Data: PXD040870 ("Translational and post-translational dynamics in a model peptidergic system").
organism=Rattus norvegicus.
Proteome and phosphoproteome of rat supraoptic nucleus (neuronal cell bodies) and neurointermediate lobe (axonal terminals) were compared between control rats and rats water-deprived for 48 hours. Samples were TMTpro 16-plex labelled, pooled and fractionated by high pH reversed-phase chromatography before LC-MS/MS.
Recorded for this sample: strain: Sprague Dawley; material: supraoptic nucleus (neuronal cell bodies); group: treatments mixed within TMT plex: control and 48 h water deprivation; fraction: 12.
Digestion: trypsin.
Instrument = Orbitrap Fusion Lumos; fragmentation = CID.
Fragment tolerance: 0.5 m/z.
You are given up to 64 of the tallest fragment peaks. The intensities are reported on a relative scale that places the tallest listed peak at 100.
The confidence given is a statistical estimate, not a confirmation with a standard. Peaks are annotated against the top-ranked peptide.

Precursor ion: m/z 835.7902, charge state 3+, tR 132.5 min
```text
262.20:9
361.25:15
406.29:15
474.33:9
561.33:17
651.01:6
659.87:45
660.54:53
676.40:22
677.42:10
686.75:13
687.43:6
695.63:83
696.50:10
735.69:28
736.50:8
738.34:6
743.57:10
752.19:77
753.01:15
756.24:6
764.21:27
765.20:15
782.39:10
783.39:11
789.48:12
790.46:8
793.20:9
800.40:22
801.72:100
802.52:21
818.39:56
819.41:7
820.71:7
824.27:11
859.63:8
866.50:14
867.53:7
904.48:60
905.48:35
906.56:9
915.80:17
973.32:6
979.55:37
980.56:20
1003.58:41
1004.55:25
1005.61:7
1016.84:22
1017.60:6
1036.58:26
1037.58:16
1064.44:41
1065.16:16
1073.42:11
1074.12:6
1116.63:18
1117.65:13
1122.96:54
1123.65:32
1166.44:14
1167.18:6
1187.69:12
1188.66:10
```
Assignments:
* 262.20 = y2+
* 361.25 = y3+
* 406.29 = b1+
* 474.33 = y4+
* 561.33 = y5+
* 651.01 = b10-H2O++
* 659.87 = b10++
* 676.40 = y6+
* 677.42 = y6+ isotope
* 695.63 = b11++
* 735.69 = y14++
* 752.19 = b12++
* 764.21 = y15++
* 789.48 = y7+
* 790.46 = y7+ isotope
* 801.72 = b13++
* 820.71 = y16++
* 866.50 = b5+
* 867.53 = b5+ isotope
* 904.48 = y8+
* 905.48 = y8+ isotope
* 915.80 = b15++
* 973.32 = b16++
* 979.55 = b6+
* 980.56 = b6+ isotope
* 1003.58 = y9+
* 1004.55 = y9+ isotope
* 1016.84 = b17++
* 1036.58 = b7+
* 1037.58 = b7+ isotope
* 1073.42 = b18++
* 1116.63 = y10+
* 1117.65 = y10+ isotope
* 1122.96 = b19++
* 1166.44 = b20++
* 1187.69 = y11+
* 1188.66 = y11+ isotope
Best hit: [TMTpro]-TPESFLGPNAALVDLDSLVSR
Confidence: 99%
Formula: C105[13C]7H182N26[15N]2O36
Calculated monoisotopic mass: 2504.3447 Da
Protein match: Epsin-1 (Epn1, O88339)
Location: 469-489
Taxon: Rattus norvegicus
Residues whose order the peaks leave open: P2-F5, P8-A10